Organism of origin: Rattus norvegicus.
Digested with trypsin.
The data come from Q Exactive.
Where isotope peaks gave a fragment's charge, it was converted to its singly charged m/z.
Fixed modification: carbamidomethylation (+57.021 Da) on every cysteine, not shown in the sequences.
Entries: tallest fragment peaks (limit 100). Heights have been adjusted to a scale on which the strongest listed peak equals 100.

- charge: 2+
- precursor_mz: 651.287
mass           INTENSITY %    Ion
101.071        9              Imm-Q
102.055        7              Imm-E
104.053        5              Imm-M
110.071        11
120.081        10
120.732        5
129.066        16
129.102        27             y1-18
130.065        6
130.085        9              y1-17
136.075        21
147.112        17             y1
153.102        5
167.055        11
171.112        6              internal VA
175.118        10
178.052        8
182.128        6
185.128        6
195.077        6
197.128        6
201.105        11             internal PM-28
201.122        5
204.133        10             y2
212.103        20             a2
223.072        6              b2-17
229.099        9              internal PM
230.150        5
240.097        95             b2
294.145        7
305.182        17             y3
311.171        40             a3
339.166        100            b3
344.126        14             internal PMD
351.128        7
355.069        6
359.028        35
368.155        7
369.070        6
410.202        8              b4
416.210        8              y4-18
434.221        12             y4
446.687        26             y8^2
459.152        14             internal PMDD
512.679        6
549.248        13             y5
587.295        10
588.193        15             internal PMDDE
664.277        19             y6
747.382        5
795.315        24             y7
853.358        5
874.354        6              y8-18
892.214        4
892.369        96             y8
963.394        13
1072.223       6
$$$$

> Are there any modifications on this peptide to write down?
Yes, modified as follows: cyclisation to pyroglutamate on the N-terminus.

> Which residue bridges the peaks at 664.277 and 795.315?
The step is 131.038; methionine (M) has residue mass 131.040 and matches it.

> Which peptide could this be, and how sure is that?
(pyro)-QQVAPMDDETGK
Match confidence: 99%